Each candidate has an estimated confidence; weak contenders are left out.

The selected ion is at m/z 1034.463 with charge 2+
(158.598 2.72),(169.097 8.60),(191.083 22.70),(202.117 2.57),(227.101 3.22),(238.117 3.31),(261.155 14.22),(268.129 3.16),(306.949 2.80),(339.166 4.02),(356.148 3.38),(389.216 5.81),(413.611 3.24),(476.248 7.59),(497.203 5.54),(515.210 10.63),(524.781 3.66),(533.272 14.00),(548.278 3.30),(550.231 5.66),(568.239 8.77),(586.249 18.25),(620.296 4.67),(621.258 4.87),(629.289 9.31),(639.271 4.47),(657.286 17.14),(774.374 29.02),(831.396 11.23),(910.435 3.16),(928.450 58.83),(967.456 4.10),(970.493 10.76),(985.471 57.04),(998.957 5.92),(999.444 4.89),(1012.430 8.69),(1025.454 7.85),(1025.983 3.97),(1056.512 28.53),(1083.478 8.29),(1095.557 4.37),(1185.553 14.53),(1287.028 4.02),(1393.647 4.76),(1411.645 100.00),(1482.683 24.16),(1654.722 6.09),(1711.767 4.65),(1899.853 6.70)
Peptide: APSTGGDAPEEAGPGPGSGSGAGGK (almost certain)
PTMs: none
Calculated mass: 2066.9141 Da
Share of listed intensity explained: 86%
Cleavages seen: 17 of 24
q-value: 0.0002
Protein match: Penicillin-binding protein 1A (ponA4, A0ABY3Z6I2)
Species: Streptomyces rimosus
Observed mass: 2066.911 Da
Residues whose order the peaks leave open: S3-T4, G6-D7, P9-E10, P16-G17, G21-A22, G23-K25
Assignments: [(261.155, "y3 +GGK"), (389.216, "y5 +GA"), (476.248, "y6 +S"), (533.272, "y7 +G"), (620.296, "y8 +S"), (774.374, "y10 +PG"), (831.396, "y11 +G"), (928.450, "y12 +P"), (985.471, "y13 +G"), (1056.512, "y14 +A"), (1185.553, "y15 +E"), (1411.645, "y17 +PE"), (1482.683, "y18 +A"), (1654.722, "y20 +GD"), (1711.767, "y21 +G"), (1899.853, "y23 +ST"), (998.957, "y24++ +P"), (169.097, "b2 +AP"), (586.249, "b7"), (657.286, "b8 +A"), (1012.430, "b11 +PEE"), (1083.478, "b12 +A"), (910.435, "y12-H2O"), (967.456, "y13-H2O"), (1393.647, "y17-H2O"), (238.117, "b3-H2O"), (339.166, "b4-H2O"), (568.239, "b7-H2O"), (639.271, "b8-H2O"), (629.289, "a8"), (1025.454, "precursor-H2O++"), (227.101, "internal PE"), (356.148, "internal PEE"), (515.210, "internal PSTGGD")]

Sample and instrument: Sample from Streptomyces rimosus subsp. rimosus. Recorded for this sample: material: cells. Enzyme used for proteolysis: trypsin. Instrument of acquisition: Q Exactive HF. Fragments with a clear isotope pattern were recalculated as singly charged ions.